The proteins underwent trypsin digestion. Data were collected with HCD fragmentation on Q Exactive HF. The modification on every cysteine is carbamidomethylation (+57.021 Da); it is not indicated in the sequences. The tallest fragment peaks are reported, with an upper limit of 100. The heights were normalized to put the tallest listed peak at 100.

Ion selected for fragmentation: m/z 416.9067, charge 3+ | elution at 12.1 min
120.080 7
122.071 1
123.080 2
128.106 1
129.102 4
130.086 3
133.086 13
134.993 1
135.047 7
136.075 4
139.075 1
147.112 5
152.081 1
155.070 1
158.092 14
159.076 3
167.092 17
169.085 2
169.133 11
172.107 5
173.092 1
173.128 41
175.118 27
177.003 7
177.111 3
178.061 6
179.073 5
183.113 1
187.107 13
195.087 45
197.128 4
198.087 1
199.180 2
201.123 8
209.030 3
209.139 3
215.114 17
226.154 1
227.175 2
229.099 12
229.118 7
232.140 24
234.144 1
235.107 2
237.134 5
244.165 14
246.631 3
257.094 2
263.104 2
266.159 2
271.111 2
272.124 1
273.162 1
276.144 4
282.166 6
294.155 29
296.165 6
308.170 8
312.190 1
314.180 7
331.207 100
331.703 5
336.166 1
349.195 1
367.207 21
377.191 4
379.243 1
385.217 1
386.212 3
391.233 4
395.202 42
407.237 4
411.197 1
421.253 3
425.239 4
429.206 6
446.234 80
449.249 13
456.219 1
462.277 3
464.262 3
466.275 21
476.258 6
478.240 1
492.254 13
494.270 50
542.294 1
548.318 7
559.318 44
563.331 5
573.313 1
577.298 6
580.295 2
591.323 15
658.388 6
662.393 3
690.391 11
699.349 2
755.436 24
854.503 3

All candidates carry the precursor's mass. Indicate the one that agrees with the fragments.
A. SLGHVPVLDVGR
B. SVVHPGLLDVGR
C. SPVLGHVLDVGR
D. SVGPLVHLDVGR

Chosen: A (SLGHVPVLDVGR).

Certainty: secure, 99%
Explained peaks:
331.207,y3
446.234,y4
494.270,b5
195.087,GH internal
559.318,y5
395.202,b4
173.128,a2
294.155,GHV internal
175.118,y1
232.140,y2
755.436,y7
367.207,a4
466.275,a5
215.114,y2-NH3
167.092,GH-CO internal
591.323,b6
158.092,y1-NH3
690.391,b7
169.133,VP-CO internal
308.170,LGH internal
201.123,b2
229.118,LD internal
314.180,y3-NH3
296.165,b6(2+)
658.388,y6
476.258,b5-H2O
429.206,y4-NH3
563.331,a6
237.134,HV internal
407.237,LGHV internal
377.191,b4-H2O
197.128,VP internal
425.239,PVLD internal
209.139,HV-CO internal
854.503,y8
662.393,a7
183.113,b2-H2O
542.294,y5-NH3
573.313,b6-H2O
272.124,DVG internal